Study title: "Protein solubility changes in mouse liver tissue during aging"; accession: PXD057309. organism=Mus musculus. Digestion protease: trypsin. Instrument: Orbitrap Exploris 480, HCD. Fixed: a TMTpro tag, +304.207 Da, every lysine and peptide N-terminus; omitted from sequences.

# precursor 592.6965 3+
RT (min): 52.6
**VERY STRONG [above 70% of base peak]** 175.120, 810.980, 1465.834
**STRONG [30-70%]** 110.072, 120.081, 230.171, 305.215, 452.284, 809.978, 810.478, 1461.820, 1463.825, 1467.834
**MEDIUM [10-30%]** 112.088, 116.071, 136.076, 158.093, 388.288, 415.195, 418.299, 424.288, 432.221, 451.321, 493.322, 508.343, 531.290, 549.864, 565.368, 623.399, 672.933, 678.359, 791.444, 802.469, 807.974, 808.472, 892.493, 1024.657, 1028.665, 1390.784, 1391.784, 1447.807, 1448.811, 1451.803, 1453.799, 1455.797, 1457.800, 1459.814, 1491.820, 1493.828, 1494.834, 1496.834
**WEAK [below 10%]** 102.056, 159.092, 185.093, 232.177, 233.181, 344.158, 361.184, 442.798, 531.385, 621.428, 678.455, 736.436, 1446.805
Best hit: FKTLFVAGER
Certainty: 0.99
Lower-ranked matches: nothing close
PTMs: only the fixed ones
Monoisotopic mass: 1775.0591 Da
Precursor mass error: +4.8 ppm
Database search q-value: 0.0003
From protein: Acyl-CoA synthetase short-chain family member 3, mitochondrial (Acss3, Q14DH7)
Protein's organism: Mus musculus
Neutral mass: 1775.068 Da
Labelled peaks: y1 = 175.120, cleaved tag = 305.215, immonium F = 120.081, b1 = 452.284, b4²⁺ = 549.864, b5²⁺ = 623.399, y8 = 892.493, y1-NH3 = 158.093, y6 = 678.359, y4 = 432.221, y7 = 791.444, immonium R-NH3 = 112.088, b3²⁺ = 493.322, y5 = 531.290, a1 = 424.288, b6²⁺ = 672.933, y4-NH3 = 415.195, immonium E = 102.056, y3 = 361.184, y3-NH3 = 344.158, b2²⁺ = 442.798